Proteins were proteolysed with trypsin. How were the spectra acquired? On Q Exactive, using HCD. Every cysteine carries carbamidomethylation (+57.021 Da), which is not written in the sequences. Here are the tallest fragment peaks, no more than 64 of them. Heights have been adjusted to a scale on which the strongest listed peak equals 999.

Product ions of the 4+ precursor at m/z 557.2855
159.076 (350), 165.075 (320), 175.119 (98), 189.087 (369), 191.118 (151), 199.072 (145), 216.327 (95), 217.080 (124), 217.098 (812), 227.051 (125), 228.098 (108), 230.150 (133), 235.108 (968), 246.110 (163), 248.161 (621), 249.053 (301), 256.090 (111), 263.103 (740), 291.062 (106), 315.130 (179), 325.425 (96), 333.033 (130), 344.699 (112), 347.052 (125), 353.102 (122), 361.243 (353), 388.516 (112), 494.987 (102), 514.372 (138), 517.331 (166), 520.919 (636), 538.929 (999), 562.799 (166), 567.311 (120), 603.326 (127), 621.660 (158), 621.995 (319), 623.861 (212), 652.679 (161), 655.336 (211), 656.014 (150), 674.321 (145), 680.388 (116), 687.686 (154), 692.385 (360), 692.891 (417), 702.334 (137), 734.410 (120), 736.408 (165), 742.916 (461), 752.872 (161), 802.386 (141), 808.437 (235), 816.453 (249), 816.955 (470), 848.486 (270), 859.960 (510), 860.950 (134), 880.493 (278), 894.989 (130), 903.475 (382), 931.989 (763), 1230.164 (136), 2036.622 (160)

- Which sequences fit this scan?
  {"FDTGSSFTHLREPAYGVLTK": "near certain"}

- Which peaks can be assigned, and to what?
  {"235.108": "a2", "931.989": "y17++", "263.103": "b2", "248.161": "y2", "859.960": "y15++", "816.955": "y14++ isotope", "742.916": "y13++", "692.891": "y12++ isotope", "903.475": "y16++", "189.087": "internal DT-CO", "692.385": "y12++", "361.243": "y3", "159.076": "internal TG", "621.995": "y17+++ isotope", "848.486": "y8", "816.453": "y14++", "623.861": "y11++", "655.336": "y18+++", "517.331": "y5", "246.110": "internal TGS", "621.660": "y17+++", "199.072": "internal DT-H2O", "230.150": "y2-H2O", "217.080": "internal DT", "734.410": "y7-NH3", "567.311": "y10++", "680.388": "y6", "228.098": "internal TGS-H2O"}

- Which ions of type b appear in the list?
  b2.

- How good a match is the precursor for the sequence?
  Theory gives m/z 557.2852; the error is then +0.5 ppm.

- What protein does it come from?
  Eukaryotic aspartyl protease family protein (At3g51350, F4J3C0, Arabidopsis thaliana), residues 327 to 346.

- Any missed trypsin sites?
  1; cleavage was missed after R11.